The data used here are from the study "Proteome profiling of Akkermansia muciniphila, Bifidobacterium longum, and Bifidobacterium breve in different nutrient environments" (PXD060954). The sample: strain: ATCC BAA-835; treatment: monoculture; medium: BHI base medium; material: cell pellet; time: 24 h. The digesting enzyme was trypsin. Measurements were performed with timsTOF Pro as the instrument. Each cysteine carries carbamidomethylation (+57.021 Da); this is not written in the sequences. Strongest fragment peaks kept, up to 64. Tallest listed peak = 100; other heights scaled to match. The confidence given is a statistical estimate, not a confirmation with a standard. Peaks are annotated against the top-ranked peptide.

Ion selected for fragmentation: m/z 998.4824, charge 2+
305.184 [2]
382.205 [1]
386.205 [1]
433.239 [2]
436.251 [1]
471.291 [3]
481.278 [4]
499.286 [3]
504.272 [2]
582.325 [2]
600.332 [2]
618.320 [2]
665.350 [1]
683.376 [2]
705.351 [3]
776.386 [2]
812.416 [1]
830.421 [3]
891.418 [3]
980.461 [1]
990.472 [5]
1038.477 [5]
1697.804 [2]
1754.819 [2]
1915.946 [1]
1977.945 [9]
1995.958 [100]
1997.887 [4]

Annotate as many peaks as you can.
305.184,y3+
433.239,y4+
504.272,y5+
618.320,y6+
705.351,y7+
776.386,y8+
891.418,y9+
1038.477,y10+
1697.804,y16+
1754.819,y17+
499.286,b6+
600.332,b7+
830.421,b9+
382.205,b5-H2O+
481.278,b6-H2O+
582.325,b7-H2O+
683.376,b8-H2O+
812.416,b9-H2O+
471.291,a6+
1995.958,p+

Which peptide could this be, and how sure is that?
AGIGTVTTEQFDASNAQTGK (near certain)

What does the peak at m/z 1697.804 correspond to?
m/z: 1697.804 | Ion: y16+ | Description: the last 16 residues (TVTTEQFDASNAQTGK), charge 1+

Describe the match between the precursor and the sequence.
Calculated m/z: 998.4845; error: -2.1 ppm.

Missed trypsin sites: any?
No.